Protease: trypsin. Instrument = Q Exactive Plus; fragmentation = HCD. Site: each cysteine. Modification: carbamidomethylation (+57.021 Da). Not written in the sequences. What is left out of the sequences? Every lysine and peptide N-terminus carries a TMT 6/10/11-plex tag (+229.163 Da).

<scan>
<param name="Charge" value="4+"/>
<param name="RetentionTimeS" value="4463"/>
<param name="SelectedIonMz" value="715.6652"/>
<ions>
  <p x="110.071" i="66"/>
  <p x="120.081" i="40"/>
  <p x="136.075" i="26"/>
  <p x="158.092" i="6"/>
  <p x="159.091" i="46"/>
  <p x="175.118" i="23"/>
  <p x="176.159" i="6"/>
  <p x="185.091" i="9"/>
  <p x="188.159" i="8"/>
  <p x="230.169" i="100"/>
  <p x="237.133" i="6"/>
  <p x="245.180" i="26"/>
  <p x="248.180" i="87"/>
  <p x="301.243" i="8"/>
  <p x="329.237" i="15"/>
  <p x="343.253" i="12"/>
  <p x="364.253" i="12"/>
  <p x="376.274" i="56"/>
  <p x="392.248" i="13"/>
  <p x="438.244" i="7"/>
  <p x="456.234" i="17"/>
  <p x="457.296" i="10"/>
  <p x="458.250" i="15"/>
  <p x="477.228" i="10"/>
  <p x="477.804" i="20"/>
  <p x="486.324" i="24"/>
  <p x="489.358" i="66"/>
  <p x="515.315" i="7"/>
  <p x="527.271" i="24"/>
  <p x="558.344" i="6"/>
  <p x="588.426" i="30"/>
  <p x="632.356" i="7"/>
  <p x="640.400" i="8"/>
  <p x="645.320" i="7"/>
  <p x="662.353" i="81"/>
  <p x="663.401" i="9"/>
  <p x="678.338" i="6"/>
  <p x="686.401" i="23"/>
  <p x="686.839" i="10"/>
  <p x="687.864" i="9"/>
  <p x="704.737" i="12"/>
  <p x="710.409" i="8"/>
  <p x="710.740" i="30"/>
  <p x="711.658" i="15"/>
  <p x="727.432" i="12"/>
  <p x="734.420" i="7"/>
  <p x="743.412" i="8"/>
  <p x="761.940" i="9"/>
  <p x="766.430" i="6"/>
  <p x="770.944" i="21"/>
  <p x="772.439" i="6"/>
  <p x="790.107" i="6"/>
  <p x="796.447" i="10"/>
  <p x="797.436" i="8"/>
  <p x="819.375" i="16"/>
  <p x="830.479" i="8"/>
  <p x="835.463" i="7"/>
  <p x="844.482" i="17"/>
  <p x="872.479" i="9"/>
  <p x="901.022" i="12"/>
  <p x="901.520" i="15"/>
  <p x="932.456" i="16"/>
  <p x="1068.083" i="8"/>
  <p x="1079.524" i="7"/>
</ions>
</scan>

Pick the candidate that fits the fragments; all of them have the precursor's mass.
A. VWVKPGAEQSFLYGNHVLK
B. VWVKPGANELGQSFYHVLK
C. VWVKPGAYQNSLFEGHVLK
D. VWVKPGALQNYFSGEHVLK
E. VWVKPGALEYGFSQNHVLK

The answer is A, VWVKPGAEQSFLYGNHVLK. Counting the matched b and y ions gives 13 for A, 9 for B, 10 for C, 9 for D and 9 for E.

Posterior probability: 99%
Fragment ions:
imm. H 110.071
imm. F 120.081
imm. Y 136.075
imm. W 159.091
intact tag 230.169
internal HV 237.133
y(2)(2+) 245.180
a(1) 301.243
b(1) 329.237
y(1) 376.274
b(4)(2+) 486.324
y(2) 489.358
b(2) 515.315
y(3) 588.426
b(8)(2+) 663.401
b(9)(2+) 727.432
b(10)-H2O(2+) 761.940
b(10)(2+) 770.944
b(11)(2+) 844.482
b(12)(2+) 901.022
b(12)(2+) iso1 901.520
b(15)(2+) 1068.083